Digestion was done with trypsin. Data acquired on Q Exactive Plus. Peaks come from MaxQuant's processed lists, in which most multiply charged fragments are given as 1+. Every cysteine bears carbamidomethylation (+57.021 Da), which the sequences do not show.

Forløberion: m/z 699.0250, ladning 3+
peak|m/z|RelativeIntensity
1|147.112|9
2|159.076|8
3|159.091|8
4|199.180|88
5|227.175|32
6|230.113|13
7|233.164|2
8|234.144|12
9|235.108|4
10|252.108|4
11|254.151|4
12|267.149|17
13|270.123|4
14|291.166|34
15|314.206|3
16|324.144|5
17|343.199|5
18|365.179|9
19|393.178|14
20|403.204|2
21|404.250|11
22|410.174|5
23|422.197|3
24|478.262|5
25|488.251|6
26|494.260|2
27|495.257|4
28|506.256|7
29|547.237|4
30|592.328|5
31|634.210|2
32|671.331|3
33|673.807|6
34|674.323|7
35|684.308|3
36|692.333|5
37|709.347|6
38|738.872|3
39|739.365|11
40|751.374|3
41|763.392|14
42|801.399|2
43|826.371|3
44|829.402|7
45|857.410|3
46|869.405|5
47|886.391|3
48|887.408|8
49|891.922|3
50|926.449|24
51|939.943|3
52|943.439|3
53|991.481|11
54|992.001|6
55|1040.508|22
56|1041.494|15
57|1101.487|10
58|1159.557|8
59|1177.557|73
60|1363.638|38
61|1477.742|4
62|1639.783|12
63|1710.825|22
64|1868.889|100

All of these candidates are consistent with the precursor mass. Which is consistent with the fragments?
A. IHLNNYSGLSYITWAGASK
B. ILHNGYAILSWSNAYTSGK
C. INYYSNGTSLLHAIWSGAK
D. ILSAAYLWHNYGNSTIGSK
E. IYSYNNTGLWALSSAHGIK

The answer is D, ILSAAYLWHNYGNSTIGSK. b and y ions matched: 5 for A, 5 for B, 3 for C, 17 for D and 2 for E.

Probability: 0.99
Peak assignments: y17 1868.89, a2 199.18, y11 1177.56, y12 1363.64, y3 291.17, b2 227.18, y9 926.45, y10 1040.51, y15 1710.83, internal SAAY 393.18, y8 763.39, internal SAA 230.11, y14 1639.78, y2 234.14, y4 404.25, y18^2+ 991.48, y1 147.11, internal SA 159.08, y11-H2O 1159.56, immonium W 159.09, y12-NH3^2+ 673.81, internal WH 324.14, internal LSAA 343.20, y6 592.33, internal AY 235.11, internal HN 252.11, y13^2+ 738.87, b3 314.21